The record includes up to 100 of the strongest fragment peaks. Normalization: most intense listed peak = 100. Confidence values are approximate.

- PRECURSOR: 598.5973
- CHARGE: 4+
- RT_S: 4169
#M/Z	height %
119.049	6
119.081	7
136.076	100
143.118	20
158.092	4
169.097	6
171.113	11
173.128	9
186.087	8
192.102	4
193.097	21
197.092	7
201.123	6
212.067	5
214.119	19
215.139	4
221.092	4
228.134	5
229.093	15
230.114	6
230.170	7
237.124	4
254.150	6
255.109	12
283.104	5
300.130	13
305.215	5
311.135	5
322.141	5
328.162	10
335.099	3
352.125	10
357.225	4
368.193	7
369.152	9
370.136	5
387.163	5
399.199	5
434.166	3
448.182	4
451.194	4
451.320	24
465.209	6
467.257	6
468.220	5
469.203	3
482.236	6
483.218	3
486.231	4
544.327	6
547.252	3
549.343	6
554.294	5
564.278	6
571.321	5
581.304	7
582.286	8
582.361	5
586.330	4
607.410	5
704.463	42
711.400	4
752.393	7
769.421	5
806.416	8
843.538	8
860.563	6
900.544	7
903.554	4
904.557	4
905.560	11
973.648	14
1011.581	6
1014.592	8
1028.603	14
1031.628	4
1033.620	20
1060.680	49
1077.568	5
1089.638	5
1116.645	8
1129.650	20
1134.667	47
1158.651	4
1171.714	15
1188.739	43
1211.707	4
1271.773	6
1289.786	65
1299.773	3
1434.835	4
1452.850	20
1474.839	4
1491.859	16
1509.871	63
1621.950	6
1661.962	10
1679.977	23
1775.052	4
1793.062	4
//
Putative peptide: VNNASLIGLGYTQSLRPGVK(tmtpro) 99%
Modifications: a TMTpro tag on K20 | Precursor mass error: -0.2 ppm | Matched intensity: 68% | Bond coverage: 17 of 19 | Protein match: Non-selective voltage-gated ion channel VDAC3 (Vdac3, Q9R1Z0) | Order not shown by the fragments: V1-N2, G18-V19
Identified fragments: y1 at 451.320; y3 at 607.410; y4 at 704.463; y5 at 860.563; y6 at 973.648; y7 at 1060.680; y8 at 1188.739; y9 at 1289.786; y10 at 1452.850; y11 at 1509.871; y13 at 1679.977; y14 at 1793.062; y18(2+) at 1089.638; b2 at 214.119; b3 at 328.162; b4 at 399.199; b5 at 486.231; b8 at 769.421; y5-17 at 843.538; y8-17 at 1171.714; y9-18 at 1271.773; y10-18 at 1434.835; y11-18 at 1491.859; y13-18 at 1661.962; y14-18 at 1775.052; b2-17 at 197.092; b3-17 at 311.135; b5-18 at 468.220; b5-17 at 469.203; b6-18 at 581.304; b6-17 at 582.286; b8-17 at 752.393; int. IG-28 at 143.118; int. NA-28 at 158.092; int. IG at 171.113; int. SL-28 at 173.128; int. NA at 186.087; int. GY-28 at 193.097; int. SL at 201.123; int. GY at 221.092; int. GLG at 228.134; int. NN at 229.093; int. TQ at 230.114; int. PGV at 254.150; int. NNA at 300.130; int. GYT at 322.141; int. SLR at 357.225; int. NNAS at 387.163; imm. Y at 136.076; whole tag at 305.215

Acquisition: The sample originates from Rattus norvegicus. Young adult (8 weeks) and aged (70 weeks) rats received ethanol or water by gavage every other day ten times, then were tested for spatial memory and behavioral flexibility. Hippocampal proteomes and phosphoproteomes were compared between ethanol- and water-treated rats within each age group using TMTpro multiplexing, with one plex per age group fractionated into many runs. Experimental condition: material: hippocampus; time: young adult (8 weeks old at start); tmt mix: ethanol gavage and water gavage rats; fraction: 11. Protein digestion was performed with trypsin. Recorded on Q Exactive HF.